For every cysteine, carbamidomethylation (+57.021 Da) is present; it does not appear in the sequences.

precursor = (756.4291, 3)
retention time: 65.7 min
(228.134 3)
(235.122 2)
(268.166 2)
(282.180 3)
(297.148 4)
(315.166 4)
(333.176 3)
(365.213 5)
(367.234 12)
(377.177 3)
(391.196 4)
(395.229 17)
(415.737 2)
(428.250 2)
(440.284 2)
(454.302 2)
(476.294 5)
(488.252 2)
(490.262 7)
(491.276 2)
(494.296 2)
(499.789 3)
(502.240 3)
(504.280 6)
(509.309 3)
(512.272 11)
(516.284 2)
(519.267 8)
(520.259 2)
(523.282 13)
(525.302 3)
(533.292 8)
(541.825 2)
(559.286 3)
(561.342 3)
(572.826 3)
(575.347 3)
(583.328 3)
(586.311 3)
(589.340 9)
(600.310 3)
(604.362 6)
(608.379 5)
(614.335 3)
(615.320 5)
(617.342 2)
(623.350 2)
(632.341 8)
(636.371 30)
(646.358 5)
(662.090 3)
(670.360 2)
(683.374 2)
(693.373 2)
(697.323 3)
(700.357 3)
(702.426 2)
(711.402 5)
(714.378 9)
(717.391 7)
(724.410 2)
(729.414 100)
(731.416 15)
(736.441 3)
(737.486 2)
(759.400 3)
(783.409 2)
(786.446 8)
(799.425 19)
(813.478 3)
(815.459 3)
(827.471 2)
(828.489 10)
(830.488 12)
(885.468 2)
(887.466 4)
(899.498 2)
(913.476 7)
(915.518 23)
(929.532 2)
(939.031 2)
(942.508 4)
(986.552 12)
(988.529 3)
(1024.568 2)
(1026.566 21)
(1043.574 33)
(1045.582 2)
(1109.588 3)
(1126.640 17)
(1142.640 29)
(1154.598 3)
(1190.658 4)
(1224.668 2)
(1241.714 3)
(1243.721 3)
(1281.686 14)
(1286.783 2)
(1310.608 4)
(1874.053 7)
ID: [-17.0265]-QALVQIYNIVVGASVPVSLDAK
Est. probability: 0.99
Explained intensity: 57%
Backbone bonds with an ion: 14 of 21
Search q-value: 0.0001
Organism: Flavobacterium johnsoniae
Residues the ladder does not order: Q1-V4, P16-V17, S18-L19, D20-K22
Fragment matches: y7 729.414 | y11 1043.574 | b6 636.371 | y12 1142.640 | y9 915.518 | b9 1026.566 | b7 799.425 | b4 395.229 | b5 523.282 | a4 367.234 | y10 986.552 | internal PVSLD 512.272 | y8 828.489 | y5 533.292 | b8 913.476 | internal VQIY 504.280 | y7^2 365.213 | a6 608.379 | y7-H2O 711.402 | internal IYN 391.196 | y3-H2O 315.166 | internal VQ 228.134 | y3 333.176 | y13 1241.714 | internal LVQI 454.302 | y13-NH3 1224.668 | a3 268.166 | y4-H2O 428.250

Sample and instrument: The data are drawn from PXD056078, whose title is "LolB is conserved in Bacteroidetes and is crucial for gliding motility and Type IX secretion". Sample: Flavobacterium johnsoniae. Proteins were digested with trypsin. MS/MS acquired on timsTOF Pro.